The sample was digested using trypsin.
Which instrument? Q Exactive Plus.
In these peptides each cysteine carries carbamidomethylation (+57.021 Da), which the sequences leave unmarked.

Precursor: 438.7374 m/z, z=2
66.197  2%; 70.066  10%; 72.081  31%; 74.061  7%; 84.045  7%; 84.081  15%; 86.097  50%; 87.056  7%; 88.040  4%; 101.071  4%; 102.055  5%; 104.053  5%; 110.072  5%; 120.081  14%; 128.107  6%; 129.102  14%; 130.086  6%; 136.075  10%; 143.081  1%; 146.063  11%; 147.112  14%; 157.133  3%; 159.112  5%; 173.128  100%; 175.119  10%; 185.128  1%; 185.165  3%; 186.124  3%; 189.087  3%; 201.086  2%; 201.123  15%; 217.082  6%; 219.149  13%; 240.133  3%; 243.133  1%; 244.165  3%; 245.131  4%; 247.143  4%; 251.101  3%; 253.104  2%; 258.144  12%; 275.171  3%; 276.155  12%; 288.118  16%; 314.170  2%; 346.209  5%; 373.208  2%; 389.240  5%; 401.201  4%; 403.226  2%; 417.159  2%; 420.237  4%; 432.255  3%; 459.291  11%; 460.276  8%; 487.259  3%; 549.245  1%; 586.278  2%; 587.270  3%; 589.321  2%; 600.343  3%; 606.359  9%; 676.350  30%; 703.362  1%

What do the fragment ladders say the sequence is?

The precursor is at m/z 438.7374, its charge is 2+, and its neutral mass is 875.460 Da.

y ladder (C-terminus first), start = water + proton (19.018):
y1 147.112: +128.094 = K
y2 276.155: +129.043 = E
y3 389.240: +113.085 = L/I
y4 460.276: +71.036 = A
y5 589.321: +129.045 = E
y6 676.350: +87.029 = S
How far from the last y ion to MH+? 200.12 = possibly L/I + S, or T + V (order not shown)

The steps fix [200.12 Da]SEALEK, where a mass stands for residues that they leave open. L is written for L/I.

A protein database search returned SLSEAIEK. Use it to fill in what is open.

Gap 200.12 -> SL (200.116)
Calculated mass 875.460 Da; observed 875.460 Da.

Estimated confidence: 0.99
Fragment annotation:
173.128  a2
86.097  L/I immonium
676.350  y6
288.118  SEA internal
201.123  b2
84.081  K-NH3 immonium
129.102  y1-H2O
147.112  y1
258.144  y2-H2O
276.155  y2
460.276  y4
84.045  E-H2O immonium
217.082  SE internal
130.086  y1-NH3
102.055  E immonium
389.240  y3
401.201  LSEA internal
157.133  AI-CO internal
189.087  SE-CO internal
589.321  y5
201.086  EA internal
314.170  EAI internal
185.128  AI internal
243.133  IE internal